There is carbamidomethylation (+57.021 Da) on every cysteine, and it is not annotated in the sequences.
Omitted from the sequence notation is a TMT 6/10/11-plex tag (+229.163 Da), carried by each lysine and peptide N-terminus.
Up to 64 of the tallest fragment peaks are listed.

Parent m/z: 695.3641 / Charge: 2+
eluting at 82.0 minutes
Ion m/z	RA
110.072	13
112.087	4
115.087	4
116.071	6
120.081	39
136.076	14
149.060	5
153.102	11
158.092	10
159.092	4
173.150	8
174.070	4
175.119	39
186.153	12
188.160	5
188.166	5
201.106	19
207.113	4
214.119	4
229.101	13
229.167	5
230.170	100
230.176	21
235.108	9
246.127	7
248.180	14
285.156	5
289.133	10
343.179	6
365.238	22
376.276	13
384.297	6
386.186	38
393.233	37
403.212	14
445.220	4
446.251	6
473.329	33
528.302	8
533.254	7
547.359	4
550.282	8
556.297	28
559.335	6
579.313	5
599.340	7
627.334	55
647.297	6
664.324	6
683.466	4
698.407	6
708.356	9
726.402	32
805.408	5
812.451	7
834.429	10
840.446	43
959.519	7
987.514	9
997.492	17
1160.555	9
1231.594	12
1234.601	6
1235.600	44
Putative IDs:
* YYAVNFPMR | near certain, 99%
PTMs: only the fixed ones; Monoisotopic mass: 1388.7114 Da; Mass error: +1.6 ppm; Source protein: Histone deacetylase 2 (HDAC2, Q92769); Residues: 222-230; Protein's organism: Homo sapiens; Measured neutral mass: 1388.714 Da; Stretches of unproven order: P7-M8
Fragment annotation: y1 at 175.12, y3 at 403.21, y4 at 550.28, y5 at 664.32, y7 at 834.43, y8 at 997.49, b1 at 393.23, b2 at 556.30, b3 at 627.33, b4 at 726.40, b5 at 840.45, b6 at 987.51, y1-NH3 at 158.09, y2-NH3 at 289.13, y3-NH3 at 386.19, y4-NH3 at 533.25, y5-NH3 at 647.30, a1 at 365.24, a2 at 528.30, a3 at 599.34, a4 at 698.41, a5 at 812.45, a6 at 959.52, int PM-CO at 201.11, int YA-CO at 207.11, int VN at 214.12, int PM at 229.10, int YA at 235.11, int AVN at 285.16, imm R-NH3 at 112.09, imm F at 120.08, imm Y at 136.08, whole tag at 230.17

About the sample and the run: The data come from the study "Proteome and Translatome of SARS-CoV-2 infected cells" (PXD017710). Taxon: Homo sapiens. Enzyme used for proteolysis: trypsin. Acquisition: HCD on Q Exactive HF.